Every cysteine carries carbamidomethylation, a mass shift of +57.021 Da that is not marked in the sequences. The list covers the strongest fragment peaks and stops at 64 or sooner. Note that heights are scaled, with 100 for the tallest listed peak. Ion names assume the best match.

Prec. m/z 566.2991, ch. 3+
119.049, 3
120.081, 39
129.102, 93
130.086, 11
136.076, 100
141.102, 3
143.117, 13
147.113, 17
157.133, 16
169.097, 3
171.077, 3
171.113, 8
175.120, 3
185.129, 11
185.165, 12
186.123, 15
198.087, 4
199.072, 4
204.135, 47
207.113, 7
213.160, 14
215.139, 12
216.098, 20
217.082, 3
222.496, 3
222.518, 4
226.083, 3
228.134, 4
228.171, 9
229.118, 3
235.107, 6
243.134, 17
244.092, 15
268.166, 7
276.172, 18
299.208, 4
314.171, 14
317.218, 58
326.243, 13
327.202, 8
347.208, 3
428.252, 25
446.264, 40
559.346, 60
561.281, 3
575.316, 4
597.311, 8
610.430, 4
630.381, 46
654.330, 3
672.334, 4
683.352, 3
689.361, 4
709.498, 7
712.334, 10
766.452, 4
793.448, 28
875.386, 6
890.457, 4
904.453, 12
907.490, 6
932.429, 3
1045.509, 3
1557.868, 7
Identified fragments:
m/z 147.113: y1
m/z 204.135: y2
m/z 317.218: y3
m/z 446.264: y4
m/z 559.346: y5
m/z 630.381: y6
m/z 793.448: y7
m/z 907.490: y8
m/z 276.172: b2
m/z 347.208: b3
m/z 575.316: b5
m/z 689.361: b6
m/z 904.453: b8
m/z 129.102: y1-H2O
m/z 130.086: y1-NH3
m/z 186.123: y2-H2O
m/z 299.208: y3-H2O
m/z 428.252: y4-H2O
m/z 890.457: y8-NH3
m/z 672.334: b6-NH3
m/z 143.117: AV-CO internal
m/z 157.133: AI-CO internal
m/z 171.113: AV internal
m/z 185.129: AI internal
m/z 198.087: NT-H2O internal
m/z 207.113: YA-CO internal
m/z 215.139: IE-CO internal
m/z 216.098: NT internal
m/z 226.083: EN-H2O internal
m/z 229.118: VE internal
m/z 235.107: YA internal
m/z 243.134: IE internal
m/z 244.092: EN internal
m/z 314.171: AIE internal
m/z 120.081: Imm-F
m/z 136.076: Imm-Y
Matches:
1. FKAVENTNYAIELGK [secure]
Bond coverage: 12 of 14; Order not fixed by the main ion series: F1-K2, V4-E5

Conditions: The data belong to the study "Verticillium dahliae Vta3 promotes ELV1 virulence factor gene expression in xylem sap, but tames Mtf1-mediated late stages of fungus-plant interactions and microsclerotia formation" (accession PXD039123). The analysed material came from Verticillium dahliae JR2. The sample: strain: JR2; material: mycelium; medium: potato dextrose medium; time: 5 days growth; extract: GFP-Trap pull-down eluate. Digestion was done with trypsin. The experiment used Q Exactive HF as its mass spectrometer. Fragments with a clear isotope pattern were recalculated as singly charged ions.